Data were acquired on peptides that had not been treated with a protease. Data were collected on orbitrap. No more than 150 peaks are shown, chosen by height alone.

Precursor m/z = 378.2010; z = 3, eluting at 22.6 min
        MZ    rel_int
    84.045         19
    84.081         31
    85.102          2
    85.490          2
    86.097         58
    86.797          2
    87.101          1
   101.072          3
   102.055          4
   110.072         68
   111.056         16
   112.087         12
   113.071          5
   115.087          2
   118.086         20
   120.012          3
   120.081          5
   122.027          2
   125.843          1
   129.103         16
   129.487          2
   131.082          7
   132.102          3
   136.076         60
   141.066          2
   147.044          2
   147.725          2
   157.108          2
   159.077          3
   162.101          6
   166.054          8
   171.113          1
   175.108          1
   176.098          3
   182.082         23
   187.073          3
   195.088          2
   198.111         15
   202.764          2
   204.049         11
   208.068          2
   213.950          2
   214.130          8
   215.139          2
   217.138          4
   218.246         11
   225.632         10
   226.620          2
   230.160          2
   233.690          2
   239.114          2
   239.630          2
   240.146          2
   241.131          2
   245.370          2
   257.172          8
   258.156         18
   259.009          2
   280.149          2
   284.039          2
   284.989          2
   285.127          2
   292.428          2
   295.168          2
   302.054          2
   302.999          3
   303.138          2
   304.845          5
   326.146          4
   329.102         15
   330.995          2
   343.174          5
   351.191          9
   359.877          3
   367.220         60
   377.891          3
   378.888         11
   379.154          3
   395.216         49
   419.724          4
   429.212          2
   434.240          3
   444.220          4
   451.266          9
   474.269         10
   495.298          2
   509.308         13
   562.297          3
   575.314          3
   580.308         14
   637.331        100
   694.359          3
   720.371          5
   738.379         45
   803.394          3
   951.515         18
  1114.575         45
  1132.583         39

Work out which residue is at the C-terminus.
Y, tyrosine.

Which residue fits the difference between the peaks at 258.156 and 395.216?
The interval measures 137.060 and matches histidine (H), residue mass 137.059.

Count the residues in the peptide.
9 amino acid residues.

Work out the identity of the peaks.
m/z 182.082: y1+
m/z 295.168: y2+
m/z 451.266: y3+
m/z 580.308: y4+
m/z 637.331: y5+
m/z 738.379: y6+
m/z 258.156: b2+
m/z 395.216: b3+
m/z 198.111: b3++
m/z 419.724: b7++
m/z 951.515: b8+
m/z 434.240: y3-NH3+
m/z 562.297: y4-H2O+
m/z 720.371: y6-H2O+
m/z 429.212: y7-H2O++
m/z 240.146: b2-H2O+
m/z 241.131: b2-NH3+
m/z 239.630: b4-H2O++
m/z 230.160: a2+
m/z 367.220: a3+
m/z 1132.583: parent+
m/z 131.082: internal-TG-CO
m/z 141.066: internal-TG-H2O
m/z 159.077: internal-TG
m/z 187.073: internal-GE
m/z 239.114: internal-TH
m/z 343.174: internal-GER
m/z 444.220: internal-TGER
m/z 84.045: immonium E-H2O
m/z 86.097: immonium L/I
m/z 102.055: immonium E
m/z 110.072: immonium H
m/z 112.087: immonium R-NH3
m/z 136.076: immonium Y
m/z 87.101: immonium L/I isotope

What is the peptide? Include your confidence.
RTHTGERLY
How sure: high, 99%
Other possibilities: none found

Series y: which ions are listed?
y1, y2, y3, y4, y5 and y6.

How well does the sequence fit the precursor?
Referenced to the computed m/z of 378.2001, the error is +2.3 ppm.

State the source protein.
Zinc finger protein 696 (ZNF696, Q9H7X3), residues 229 to 237.

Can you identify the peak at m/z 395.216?
The identity of the m/z 395.216 peak is b3+: the first 3 residues (RTH), charge 1+.